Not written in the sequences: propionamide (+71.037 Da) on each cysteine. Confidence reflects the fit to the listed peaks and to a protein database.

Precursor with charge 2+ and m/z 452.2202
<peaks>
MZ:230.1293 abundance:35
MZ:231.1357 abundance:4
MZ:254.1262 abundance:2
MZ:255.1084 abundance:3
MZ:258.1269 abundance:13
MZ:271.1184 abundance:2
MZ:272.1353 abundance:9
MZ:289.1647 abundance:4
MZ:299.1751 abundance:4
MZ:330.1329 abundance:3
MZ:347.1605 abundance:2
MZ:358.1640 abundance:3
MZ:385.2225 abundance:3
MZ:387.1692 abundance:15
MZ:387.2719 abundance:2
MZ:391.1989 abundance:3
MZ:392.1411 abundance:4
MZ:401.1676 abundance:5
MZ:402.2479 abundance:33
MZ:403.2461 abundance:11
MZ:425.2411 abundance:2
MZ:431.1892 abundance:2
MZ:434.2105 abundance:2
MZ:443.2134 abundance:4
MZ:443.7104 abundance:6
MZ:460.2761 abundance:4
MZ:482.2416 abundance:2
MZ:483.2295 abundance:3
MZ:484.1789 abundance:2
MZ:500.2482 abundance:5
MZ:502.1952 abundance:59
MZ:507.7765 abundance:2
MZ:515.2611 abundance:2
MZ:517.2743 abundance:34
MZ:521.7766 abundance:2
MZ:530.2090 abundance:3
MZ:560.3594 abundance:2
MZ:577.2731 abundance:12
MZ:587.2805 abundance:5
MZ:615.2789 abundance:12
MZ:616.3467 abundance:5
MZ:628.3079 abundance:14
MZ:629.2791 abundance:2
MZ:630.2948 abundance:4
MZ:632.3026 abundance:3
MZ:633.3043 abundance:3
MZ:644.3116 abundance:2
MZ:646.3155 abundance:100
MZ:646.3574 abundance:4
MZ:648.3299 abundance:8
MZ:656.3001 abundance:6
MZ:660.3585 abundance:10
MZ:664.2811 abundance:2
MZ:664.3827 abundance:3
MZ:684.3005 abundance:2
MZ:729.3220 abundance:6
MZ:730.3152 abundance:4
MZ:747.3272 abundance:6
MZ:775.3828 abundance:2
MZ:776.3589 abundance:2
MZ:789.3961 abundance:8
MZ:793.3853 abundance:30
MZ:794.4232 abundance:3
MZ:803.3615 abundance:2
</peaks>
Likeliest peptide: unassigned
Observed mass: 902.426 Da

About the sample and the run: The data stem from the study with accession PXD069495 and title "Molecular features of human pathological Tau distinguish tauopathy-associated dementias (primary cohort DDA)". Species: Homo sapiens. Recorded for this sample: material: cerebral cortex; clinical group: chronic traumatic encephalopathy; extract: sarkosyl-insoluble fraction. Peptides were produced with trypsin as the protease. The instrument in this experiment was timsTOF Pro.